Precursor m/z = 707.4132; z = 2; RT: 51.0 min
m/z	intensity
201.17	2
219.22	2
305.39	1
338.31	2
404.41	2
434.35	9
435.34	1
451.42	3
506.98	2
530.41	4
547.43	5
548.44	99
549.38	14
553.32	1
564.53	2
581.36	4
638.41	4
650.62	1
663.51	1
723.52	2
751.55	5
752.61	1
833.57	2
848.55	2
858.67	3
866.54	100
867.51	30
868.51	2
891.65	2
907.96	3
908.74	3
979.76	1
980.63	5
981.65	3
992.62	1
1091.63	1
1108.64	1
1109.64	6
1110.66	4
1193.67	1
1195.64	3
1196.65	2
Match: [iTRAQ8plex]-EFGIDPK[iTRAQ8plex] (prob. 0.99)
Modifications: an iTRAQ 8-plex tag on the N-terminus and an iTRAQ 8-plex tag on K7 | Chemical formula: C51[13C]14H104N14[15N]2O18 | Precursor mass error: -0.5 ppm | Matched intensity: 84% | Bond coverage: 6 of 6 | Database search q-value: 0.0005 | Protein match: Glucose-6-phosphate isomerase (Gpi, Q6P6V0) | Location: 255-261 | Order not shown by the fragments: none
Ion assignments:
451.42: y1
548.44: y2
663.51: y3
833.57: y5
980.63: y6
434.35: b1
581.36: b2
638.41: b3
751.55: b4
866.54: b5
530.41: y2-18
848.55: b5-18
435.34: b1 iso1
549.38: y2 iso1
752.61: b4 iso1
867.51: b5 iso1
981.65: y6 iso1

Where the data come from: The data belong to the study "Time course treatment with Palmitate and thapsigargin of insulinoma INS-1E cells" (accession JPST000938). The sample was prepared from Rattus rattus. Sample conditions: material: INS-1E insulinoma cells; strain: INS-1E. The protease used was trypsin. Fragmentation: CID; instrument: LTQ Orbitrap Velos. Fragment masses are of low resolution, good to about 0.5 m/z.